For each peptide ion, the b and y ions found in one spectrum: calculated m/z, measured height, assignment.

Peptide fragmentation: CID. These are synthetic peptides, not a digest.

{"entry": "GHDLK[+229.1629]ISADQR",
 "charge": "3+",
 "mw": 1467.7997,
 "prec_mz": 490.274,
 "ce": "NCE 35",
 "mz": [637.867, 303.178, 447.274, 583.822, 390.732, 576.274, 580.353, 195.088, 523.811, 689.358, 345.182, 423.199, 526.309, 310.115],
 "intensity": [100, 88, 82, 82, 59, 41, 29, 18, 18, 18, 12, 12, 12, 6],
 "annotation": ["y9^2+", "y2", "b6^2+", "b9^2+", "b5^2+", "y5", "y8^2+", "b2", "y7^2+", "y6", "y6^2+", "b4", "b8^2+", "b3"]}

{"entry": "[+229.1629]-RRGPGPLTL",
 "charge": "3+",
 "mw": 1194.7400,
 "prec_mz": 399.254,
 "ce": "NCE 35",
 "mz": [482.306, 532.830, 346.234, 233.150, 542.372, 132.102, 425.764, 377.238, 271.690, 300.201, 386.271, 597.361],
 "intensity": [100, 86, 35, 29, 29, 20, 16, 8, 6, 6, 6, 4],
 "annotation": ["b7^2+", "b8^2+", "y3", "y2", "b2", "y1", "b6^2+", "b5^2+", "b2^2+", "b3^2+", "b1", "y6"]}

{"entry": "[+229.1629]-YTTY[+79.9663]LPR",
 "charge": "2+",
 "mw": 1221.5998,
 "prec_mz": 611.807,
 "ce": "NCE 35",
 "mz": [951.443, 830.381, 393.234, 729.333, 1048.495, 272.172, 838.359, 365.170, 494.281, 595.329, 628.285, 385.256, 175.119, 415.694, 314.646],
 "intensity": [100, 91, 47, 34, 32, 26, 24, 22, 21, 18, 13, 10, 7, 2, 1],
 "annotation": ["b5", "y6", "b1", "y5", "b6", "y2", "b4", "y5^2+", "b2", "b3", "y4", "y3", "y1", "y6^2+", "y4^2+"]}

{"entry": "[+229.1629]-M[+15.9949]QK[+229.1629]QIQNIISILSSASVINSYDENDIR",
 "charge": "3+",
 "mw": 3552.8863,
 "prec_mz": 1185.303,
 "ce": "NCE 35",
 "mz": [1238.565, 1215.214, 1125.481, 1424.665, 1109.137, 943.071, 1669.766, 1158.672, 786.471, 1065.621, 1272.235, 1495.702, 1582.734, 1690.395, 986.587, 1337.633, 1633.853, 1011.438, 1315.751, 729.929, 886.529, 1782.850, 829.987, 924.406, 1454.796, 1519.318, 761.342, 1397.283, 646.315, 673.387, 1030.103, 1982.967, 1576.339, 1571.934, 1658.966, 1103.665, 517.273, 1162.092, 1231.723, 1458.850, 1772.050, 1895.935, 616.365, 1105.071, 1885.135, 552.336, 891.929, 948.471, 990.581, 1345.766, 1346.693, 1525.322],
 "intensity": [100, 81, 79, 79, 72, 62, 57, 47, 45, 45, 45, 40, 36, 36, 34, 34, 34, 32, 30, 28, 26, 25, 23, 23, 23, 23, 19, 19, 13, 13, 13, 13, 11, 9, 9, 8, 6, 6, 6, 6, 6, 6, 4, 4, 4, 2, 2, 2, 2, 2, 2, 2],
 "annotation": ["y10", "b18^2+", "y9", "y12", "b16^2+", "b12^2+", "y15", "b17^2+", "b9^2+", "b15^2+", "b19^2+", "y13", "y14", "b26^2+", "b13^2+", "y11", "b25^2+", "y8", "b20^2+", "b8^2+", "b11^2+", "y16", "b10^2+", "y7", "b22^2+", "b23^2+", "y6", "b21^2+", "y5", "b7^2+", "b14^2+", "y18", "b24^2+", "b9", "b10", "b5", "y4", "y21^2+", "b6", "b8", "b11", "y17", "b6^2+", "y20^2+", "b12", "b5^2+", "y16^2+", "y17^2+", "b4", "b7", "y24^2+", "y25^2+"]}